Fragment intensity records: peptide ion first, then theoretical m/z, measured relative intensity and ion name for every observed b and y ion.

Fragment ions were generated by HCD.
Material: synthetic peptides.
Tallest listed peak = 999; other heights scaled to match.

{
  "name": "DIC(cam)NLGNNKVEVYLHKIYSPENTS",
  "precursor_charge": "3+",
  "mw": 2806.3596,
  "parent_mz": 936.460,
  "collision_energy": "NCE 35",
  "peaks": [[106.050, 131, "y1"], [207.098, 999, "y2"], [229.118, 985, "b2"], [321.140, 190, "y3"], [389.149, 924, "b3"], [503.192, 615, "b4"], [515.243, 108, "b9 2+"], [547.236, 811, "y5"], [564.777, 76, "b10 2+"], [588.288, 194, "y10 2+"], [616.276, 662, "b5"], [634.268, 254, "y6"], [673.297, 89, "b6"], [678.832, 124, "b12 2+"], [726.362, 28, "y12 2+"], [760.364, 70, "b13 2+"], [885.436, 148, "b15 2+"], [949.483, 383, "b16 2+"], [1006.025, 220, "b17 2+"], [1029.478, 113, "b9"], [1038.510, 129, "y9"], [1087.557, 170, "b18 2+"], [1096.553, 74, "y19 2+"], [1128.547, 191, "b10"], [1131.073, 184, "b19 2+"], [1153.095, 52, "y20 2+"], [1175.569, 130, "y10"], [1179.599, 64, "b20 2+"], [1244.120, 127, "b21 2+"], [1257.589, 144, "b11"]]
}

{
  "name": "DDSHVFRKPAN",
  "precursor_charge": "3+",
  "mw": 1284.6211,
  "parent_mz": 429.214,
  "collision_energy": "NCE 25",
  "peaks": [[133.061, 313, "y1"], [204.098, 18, "y2"], [231.061, 257, "b2"], [301.151, 39, "y3"], [318.093, 20, "b3"], [366.711, 81, "y6 2+"], [416.245, 206, "y7 2+"], [455.152, 65, "b4"], [484.775, 369, "y8 2+"], [493.246, 66, "b8 2+"], [528.291, 999, "y9 2+"], [541.773, 27, "b9 2+"], [577.291, 402, "b10 2+"], [585.804, 263, "y10 2+"], [732.415, 75, "y6"], [831.484, 58, "y7"]]
}

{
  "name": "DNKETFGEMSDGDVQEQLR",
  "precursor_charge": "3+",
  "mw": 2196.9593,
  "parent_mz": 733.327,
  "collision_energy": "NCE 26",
  "peaks": [[175.119, 319, "y1"], [288.203, 210, "y2"], [386.719, 67, "y6 2+"], [416.262, 172, "y3"], [487.215, 66, "b4"], [545.304, 378, "y4"], [588.262, 73, "b5"], [673.363, 999, "y5"], [735.331, 271, "b6"], [772.431, 444, "y6"], [887.458, 358, "y7"], [921.395, 433, "b8"], [944.480, 532, "y8"], [1059.506, 503, "y9"], [1146.539, 422, "y10"], [1426.543, 88, "b13"], [1525.611, 85, "b14"]]
}

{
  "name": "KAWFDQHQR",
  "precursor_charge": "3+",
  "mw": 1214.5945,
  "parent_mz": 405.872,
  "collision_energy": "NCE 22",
  "peaks": [[175.119, 85, "y1"], [200.139, 36, "b2"], [220.622, 138, "y3 2+"], [284.651, 392, "y4 2+"], [303.178, 259, "y2"], [342.165, 45, "y5 2+"], [386.219, 28, "b3"], [415.699, 281, "y6 2+"], [440.236, 238, "y3"], [457.219, 40, "b7 2+"], [508.738, 611, "y7 2+"], [521.249, 15, "b8 2+"], [533.287, 31, "b4"], [544.257, 999, "y8 2+"], [568.295, 77, "y4"], [648.314, 318, "b5"], [683.322, 130, "y5"], [776.373, 31, "b6"], [830.390, 180, "y6"], [913.432, 13, "b7"]]
}